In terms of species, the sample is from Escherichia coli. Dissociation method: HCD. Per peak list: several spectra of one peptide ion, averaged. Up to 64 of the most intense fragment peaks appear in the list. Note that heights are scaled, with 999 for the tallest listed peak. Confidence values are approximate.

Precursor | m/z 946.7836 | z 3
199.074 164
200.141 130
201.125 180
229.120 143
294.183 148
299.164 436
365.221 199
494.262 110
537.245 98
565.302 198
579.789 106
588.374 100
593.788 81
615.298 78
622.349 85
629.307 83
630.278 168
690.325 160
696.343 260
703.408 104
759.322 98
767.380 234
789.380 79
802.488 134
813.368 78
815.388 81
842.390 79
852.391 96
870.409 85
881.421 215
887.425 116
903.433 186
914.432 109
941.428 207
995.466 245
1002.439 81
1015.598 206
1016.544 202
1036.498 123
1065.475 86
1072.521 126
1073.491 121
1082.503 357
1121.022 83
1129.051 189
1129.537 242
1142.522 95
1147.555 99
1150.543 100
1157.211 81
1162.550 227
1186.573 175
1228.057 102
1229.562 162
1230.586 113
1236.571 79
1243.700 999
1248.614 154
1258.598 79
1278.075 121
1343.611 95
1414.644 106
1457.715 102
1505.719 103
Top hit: E[Glu->pyro-Glu]KDAIATVNKQEDANFSNNAMAEAFK
P(correct): 0.99
Modified residues: cyclisation to pyroglutamate on E1
Bond coverage: 13 of 25
Taxon: Escherichia coli
Annotation:
199.074 164 ?
200.141 130 ?
201.125 180 ?
229.120 143 ?
294.183 148 y2
299.164 436 ?
365.221 199 y3
494.262 110 y4
537.245 98 ?
565.302 198 y5
579.789 106 ?
588.374 100 ?
593.788 81 ?
615.298 78 y11++
622.349 85 ?
629.307 83 ?
630.278 168 ?
690.325 160 ?
696.343 260 y6
703.408 104 ?
759.322 98 ?
767.380 234 y7
789.380 79 ?
802.488 134 ?
813.368 78 ?
815.388 81 ?
842.390 79 ?
852.391 96 ?
870.409 85 b16-NH3++
881.421 215 y8
887.425 116 ?
903.433 186 ?
914.432 109 ?
941.428 207 ?
995.466 245 y9
1002.439 81 ?
1015.598 206 ?
1016.544 202 ?
1036.498 123 b19++
1065.475 86 y10-NH3
1072.521 126 ?
1073.491 121 ?
1082.503 357 y10
1121.022 83 ?
1129.051 189 ?
1129.537 242 ?
1142.522 95 ?
1147.555 99 ?
1150.543 100 y21++
1157.211 81 ?
1162.550 227 ?
1186.573 175 ?
1228.057 102 ?
1229.562 162 y11
1230.586 113 y11 13C
1236.571 79 ?
1243.700 999 ?
1248.614 154 ?
1258.598 79 ?
1278.075 121 ?
1343.611 95 y12
1414.644 106 y13
1457.715 102 ?
1505.719 103 ?